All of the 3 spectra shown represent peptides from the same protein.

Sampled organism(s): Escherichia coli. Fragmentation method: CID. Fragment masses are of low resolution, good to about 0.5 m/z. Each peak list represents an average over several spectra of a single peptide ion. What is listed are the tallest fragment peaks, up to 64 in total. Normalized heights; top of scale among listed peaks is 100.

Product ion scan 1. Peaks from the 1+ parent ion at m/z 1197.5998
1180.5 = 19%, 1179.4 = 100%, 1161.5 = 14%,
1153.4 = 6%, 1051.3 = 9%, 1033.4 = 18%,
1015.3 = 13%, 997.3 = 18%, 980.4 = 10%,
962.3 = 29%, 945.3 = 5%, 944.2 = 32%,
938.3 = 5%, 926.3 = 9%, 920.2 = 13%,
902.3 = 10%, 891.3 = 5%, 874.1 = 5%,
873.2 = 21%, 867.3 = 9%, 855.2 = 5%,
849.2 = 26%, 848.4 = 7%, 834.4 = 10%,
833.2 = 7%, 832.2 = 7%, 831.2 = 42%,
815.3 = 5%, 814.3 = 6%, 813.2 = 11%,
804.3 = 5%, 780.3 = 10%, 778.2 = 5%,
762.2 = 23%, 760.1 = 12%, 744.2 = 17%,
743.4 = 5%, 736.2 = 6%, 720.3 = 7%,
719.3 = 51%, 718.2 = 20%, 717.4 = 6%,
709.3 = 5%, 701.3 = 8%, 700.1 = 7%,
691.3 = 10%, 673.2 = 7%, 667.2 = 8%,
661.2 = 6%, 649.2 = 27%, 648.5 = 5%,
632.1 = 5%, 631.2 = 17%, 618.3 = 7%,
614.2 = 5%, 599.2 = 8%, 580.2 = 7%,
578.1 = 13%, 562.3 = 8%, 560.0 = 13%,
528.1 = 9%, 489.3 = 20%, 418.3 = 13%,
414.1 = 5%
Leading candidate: LSYDTEASIAK (near certain, 99%)
Fragment ions:
418.3 → y4
489.3 → y5
691.3 → b6-18
719.3 → y7
720.3 → y7 iso1
762.2 → b7-18
780.3 → b7
834.4 → y8
849.2 → b8-18
867.3 → b8
962.3 → b9-18
980.4 → b9
997.3 → y9
1033.4 → b10-18
1051.3 → b10
1179.4 → prec-18

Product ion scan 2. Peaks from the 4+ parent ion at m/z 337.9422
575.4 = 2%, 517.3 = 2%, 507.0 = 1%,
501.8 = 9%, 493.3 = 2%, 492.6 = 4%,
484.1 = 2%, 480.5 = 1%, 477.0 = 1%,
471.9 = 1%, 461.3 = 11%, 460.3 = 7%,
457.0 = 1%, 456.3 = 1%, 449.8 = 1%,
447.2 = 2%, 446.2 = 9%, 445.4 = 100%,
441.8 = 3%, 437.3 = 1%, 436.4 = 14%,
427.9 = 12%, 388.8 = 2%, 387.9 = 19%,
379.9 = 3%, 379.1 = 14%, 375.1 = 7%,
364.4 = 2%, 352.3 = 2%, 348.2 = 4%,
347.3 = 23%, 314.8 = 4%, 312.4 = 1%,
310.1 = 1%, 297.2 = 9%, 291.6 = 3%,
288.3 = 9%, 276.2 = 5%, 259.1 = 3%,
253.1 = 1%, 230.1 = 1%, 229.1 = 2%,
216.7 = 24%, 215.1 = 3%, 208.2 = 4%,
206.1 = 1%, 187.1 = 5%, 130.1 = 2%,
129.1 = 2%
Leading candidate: KFAIDQEKLEK (near certain, 99%)
Fragment ions:
129.1 → y1-18
288.3 → b5^2
297.2 → y7^3
347.3 → b3
387.9 → y6^2
436.4 → y7-18^2
445.4 → y7^2
460.3 → b4
501.8 → y8^2
517.3 → y4
575.4 → b5

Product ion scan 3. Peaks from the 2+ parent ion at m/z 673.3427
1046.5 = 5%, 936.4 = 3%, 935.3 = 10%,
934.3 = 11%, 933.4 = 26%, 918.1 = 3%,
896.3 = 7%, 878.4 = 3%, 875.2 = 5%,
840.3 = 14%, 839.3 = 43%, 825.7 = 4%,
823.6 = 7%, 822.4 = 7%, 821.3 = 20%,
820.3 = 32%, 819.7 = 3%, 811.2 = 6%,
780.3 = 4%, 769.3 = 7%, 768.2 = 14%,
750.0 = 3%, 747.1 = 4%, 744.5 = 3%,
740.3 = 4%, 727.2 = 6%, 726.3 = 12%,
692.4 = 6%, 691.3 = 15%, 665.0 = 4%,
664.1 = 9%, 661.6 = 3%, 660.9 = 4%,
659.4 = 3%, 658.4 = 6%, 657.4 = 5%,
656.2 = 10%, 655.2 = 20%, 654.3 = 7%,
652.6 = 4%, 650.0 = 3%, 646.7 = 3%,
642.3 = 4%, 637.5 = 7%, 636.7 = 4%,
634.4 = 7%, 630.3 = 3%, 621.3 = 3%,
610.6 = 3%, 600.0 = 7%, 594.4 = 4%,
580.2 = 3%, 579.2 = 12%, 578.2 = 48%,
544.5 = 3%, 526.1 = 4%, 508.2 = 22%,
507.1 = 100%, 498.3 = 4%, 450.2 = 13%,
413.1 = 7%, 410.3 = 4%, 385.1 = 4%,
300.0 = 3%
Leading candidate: IGEILELAGC(cam)DR (near certain, 99%)
Fragment ions:
300.0 → b3
385.1 → a4
413.1 → b4
450.2 → y3
498.3 → a5
507.1 → y4
526.1 → b5
578.2 → y5
579.2 → y5 iso1
655.2 → b6
656.2 → b6 iso1
664.1 → prec-18^2
691.3 → y6
692.4 → y6 iso1
768.2 → b7
769.3 → b7 iso1
820.3 → y7
839.3 → b8
840.3 → b8 iso1
878.4 → b9-18
896.3 → b9
933.4 → y8
934.3 → y8 iso1
1046.5 → y9

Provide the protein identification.
Transaldolase B (talB, P0A870).

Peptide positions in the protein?
LSYDTEASIAK (101-111), IGEILELAGCDR (230-241), KFAIDQEKLEK (301-311).

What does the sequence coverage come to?
In residues: 34 of 317, or 11%.